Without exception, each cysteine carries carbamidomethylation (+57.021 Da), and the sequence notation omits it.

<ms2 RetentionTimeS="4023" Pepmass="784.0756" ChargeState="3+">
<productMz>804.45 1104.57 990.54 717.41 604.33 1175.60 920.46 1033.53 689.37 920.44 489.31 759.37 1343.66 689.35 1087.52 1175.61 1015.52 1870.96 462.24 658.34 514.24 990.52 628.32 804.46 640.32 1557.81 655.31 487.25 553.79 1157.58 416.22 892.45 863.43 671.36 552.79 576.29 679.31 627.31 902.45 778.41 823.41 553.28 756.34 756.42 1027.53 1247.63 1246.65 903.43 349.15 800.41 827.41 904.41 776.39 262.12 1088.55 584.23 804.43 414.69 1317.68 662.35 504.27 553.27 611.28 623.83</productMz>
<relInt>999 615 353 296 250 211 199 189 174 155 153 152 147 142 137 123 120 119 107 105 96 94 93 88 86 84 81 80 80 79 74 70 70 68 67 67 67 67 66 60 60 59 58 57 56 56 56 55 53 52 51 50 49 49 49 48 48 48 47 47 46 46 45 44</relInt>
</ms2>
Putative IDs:
1. FNSINISSGIAAANWSIDTGALK | 99%
Modifications: none; Calculated mass: 2349.1965 Da; Share of listed intensity explained: 67%; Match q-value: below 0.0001; Protein's organism: Chryseobacterium nematophagum; Precursor neutral mass: 2349.205 Da
Fragment assignments: b2 = 262.12, b3 = 349.15, b4 = 462.24, y9-NH3^2+ = 487.25, y5 = 489.31, y10^2+ = 552.79, b5 = 576.29, y6 = 604.33, y12^2+ = 623.83, b6-H2O = 671.36, b6 = 689.37, y7 = 717.41, b7-NH3 = 759.37, b7 = 776.39, parent-NH3^3+ = 778.41, y8 = 804.45, b8 = 863.43, a9 = 892.45, b9-H2O = 902.45, b9-NH3 = 903.43, b9 = 920.46, y9 = 990.52, b10-H2O = 1015.52, b10 = 1033.53, b11-NH3 = 1087.52, b11 = 1104.57, b12-H2O = 1157.58, b12 = 1175.60, b13 = 1246.65, y13 = 1317.68, b14-NH3 = 1343.66, y16-NH3 = 1557.81, y19-H2O = 1870.96

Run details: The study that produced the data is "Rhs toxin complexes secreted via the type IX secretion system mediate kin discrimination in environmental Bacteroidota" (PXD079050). Organism: Chryseobacterium nematophagum. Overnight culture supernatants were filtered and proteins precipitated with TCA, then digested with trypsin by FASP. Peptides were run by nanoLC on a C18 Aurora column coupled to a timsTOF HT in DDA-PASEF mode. Experimental condition: material: culture supernatant (secreted proteins); genotype: wild type; time: overnight culture; extract: TCA precipitation. Proteins were digested with trypsin. Spectra were acquired on timsTOF HT.